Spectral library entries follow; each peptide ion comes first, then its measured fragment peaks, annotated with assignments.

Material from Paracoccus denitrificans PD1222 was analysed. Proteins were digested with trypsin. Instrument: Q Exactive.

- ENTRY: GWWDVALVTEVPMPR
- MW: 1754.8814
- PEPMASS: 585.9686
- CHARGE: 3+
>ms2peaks
130.066 = 6
132.081 = 17
159.092 = 28 (Imm-W)
175.119 = 7 (y1)
185.130 = 6 (internal AL)
187.087 = 21
201.106 = 7
201.124 = 5 (internal VT)
216.114 = 28 (a2)
231.098 = 7 (internal TE)
244.109 = 30 (b2)
250.636 = 4 (y4 2+)
255.145 = 16 (y2-NH3)
272.171 = 17 (y2)
302.114 = 5 (internal WD)
342.639 = 4
367.235 = 4
500.266 = 100 (y4)
599.333 = 23 (y5)
679.341 = 8
716.320 = 4
728.373 = 5 (y6)
792.422 = 4
829.418 = 33 (y7)
928.492 = 6 (y8)
Confidence: 99%

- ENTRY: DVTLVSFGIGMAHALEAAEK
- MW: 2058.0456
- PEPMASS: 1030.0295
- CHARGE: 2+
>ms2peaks
147.113 = 12 (y1)
187.108 = 29 (a2)
187.144 = 10 (internal TL-CO)
197.129 = 7 (internal TL-H2O)
215.103 = 35 (b2)
215.139 = 22 (internal TL)
258.145 = 10 (y2-H2O)
272.124 = 6 (internal EAA)
276.156 = 12 (y2)
298.140 = 80 (b3-H2O)
314.207 = 9 (internal VTL)
316.150 = 94 (b3)
347.192 = 14 (y3)
383.229 = 13
401.240 = 12 (a4)
411.224 = 100 (b4-H2O)
418.230 = 19 (y4)
429.235 = 73 (b4)
480.246 = 6
498.254 = 7
500.308 = 8 (a5)
510.295 = 8 (b5-H2O)
514.227 = 8
528.304 = 27 (b5)
532.242 = 6
547.272 = 16 (y5)
581.286 = 6
597.324 = 12 (b6-H2O)
615.335 = 10 (b6)
627.313 = 15
649.329 = 6 (y13 2+)
660.357 = 13 (y6)
710.326 = 6
722.864 = 8 (y14 2+)
731.394 = 19 (y7)
766.384 = 16 (y15 2+)
781.366 = 7
801.392 = 7
815.918 = 10 (y16 2+)
819.428 = 7 (b8)
852.402 = 6
868.454 = 24 (y8)
872.419 = 8
872.961 = 5
880.433 = 8
922.978 = 6 (y18 2+)
939.489 = 22 (y9)
981.458 = 6
985.489 = 5
1070.532 = 15 (y10)
1114.537 = 7
1127.552 = 70 (y11)
1151.552 = 6
1185.576 = 6
1240.634 = 15 (y12)
1256.612 = 7
1297.658 = 61 (y13)
1329.670 = 5
1385.667 = 7
1386.650 = 5
1444.724 = 31 (y14)
1513.768 = 8
1531.758 = 92 (y15)
1630.828 = 28 (y16)
Confidence: 99%

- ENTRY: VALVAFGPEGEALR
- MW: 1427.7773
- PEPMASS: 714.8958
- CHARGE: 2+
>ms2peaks
101.072 = 3
102.056 = 4 (Imm-E)
110.072 = 7
120.082 = 17 (Imm-F)
129.103 = 7
130.066 = 3
136.077 = 4
143.118 = 16 (a2)
147.113 = 4
157.134 = 2 (internal AL-CO)
171.113 = 67 (b2)
175.119 = 17 (y1)
185.129 = 11 (internal AL)
185.165 = 18 (internal LV-CO)
187.144 = 3
191.118 = 3 (internal AF-CO)
197.129 = 7
213.160 = 13 (internal LV)
219.113 = 3 (internal AF)
225.124 = 4
226.119 = 2
227.175 = 2
227.197 = 2
239.176 = 28
242.150 = 12
270.181 = 7
273.159 = 3
284.197 = 100 (b3)
310.212 = 4
318.182 = 4 (internal VAF)
327.241 = 6
337.152 = 3
341.219 = 12
354.166 = 4
355.234 = 32 (internal ALVA)
355.273 = 12 (a4)
359.241 = 7 (y3)
383.266 = 13 (b4)
386.204 = 4 (y7 2+)
389.219 = 14
409.283 = 4
426.309 = 3 (a5)
454.303 = 3 (b5)
488.290 = 4
502.303 = 8
529.346 = 4
545.306 = 15 (y5)
771.399 = 39 (y7)
828.422 = 92 (y8)
889.445 = 4
975.490 = 79 (y9)
1046.526 = 88 (y10)
1145.594 = 24 (y11)
1258.693 = 4
Confidence: 99%